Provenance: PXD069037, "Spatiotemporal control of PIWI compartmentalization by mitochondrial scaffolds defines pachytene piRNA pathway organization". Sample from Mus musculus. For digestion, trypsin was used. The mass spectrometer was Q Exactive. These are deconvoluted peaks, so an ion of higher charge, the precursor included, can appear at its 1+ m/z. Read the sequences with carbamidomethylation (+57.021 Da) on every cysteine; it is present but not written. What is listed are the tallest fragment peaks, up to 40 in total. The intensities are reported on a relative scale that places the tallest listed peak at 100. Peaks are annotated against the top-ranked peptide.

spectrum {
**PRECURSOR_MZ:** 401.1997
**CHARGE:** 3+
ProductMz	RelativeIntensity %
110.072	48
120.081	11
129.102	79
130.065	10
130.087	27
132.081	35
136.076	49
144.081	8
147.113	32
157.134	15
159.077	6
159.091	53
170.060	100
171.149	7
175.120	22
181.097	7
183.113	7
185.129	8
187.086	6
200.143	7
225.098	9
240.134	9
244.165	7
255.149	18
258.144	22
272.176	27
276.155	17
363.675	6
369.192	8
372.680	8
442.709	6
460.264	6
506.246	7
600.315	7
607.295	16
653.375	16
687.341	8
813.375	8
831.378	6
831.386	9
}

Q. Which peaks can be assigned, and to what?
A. y1 = 147.113; y2 = 276.155; y4 = 506.246; y5 = 607.295; y6^2 = 372.680; y7 = 831.386; y1-H2O = 129.102; y1-NH3 = 130.087; y2-H2O = 258.144; y6-H2O^2 = 363.675; y7-H2O = 813.375; y8-H2O^2 = 442.709; a2 = 272.176; Imm-H = 110.072; Imm-W = 159.091

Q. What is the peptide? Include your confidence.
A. WIASHTTEEK 99%

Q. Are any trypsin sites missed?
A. Zero missed sites.

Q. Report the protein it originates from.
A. Complement C4-A (C4a, A0AAQ4VMX2), residues 1308 to 1317; the same sequence is also encoded elsewhere (other genes: 4).

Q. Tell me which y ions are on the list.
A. y1, y2, y4, y5, y6 and y7.

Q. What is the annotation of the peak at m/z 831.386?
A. The peak at m/z 831.386 comes from y7, that is, the last 7 residues (SHTTEEK), charge 1+.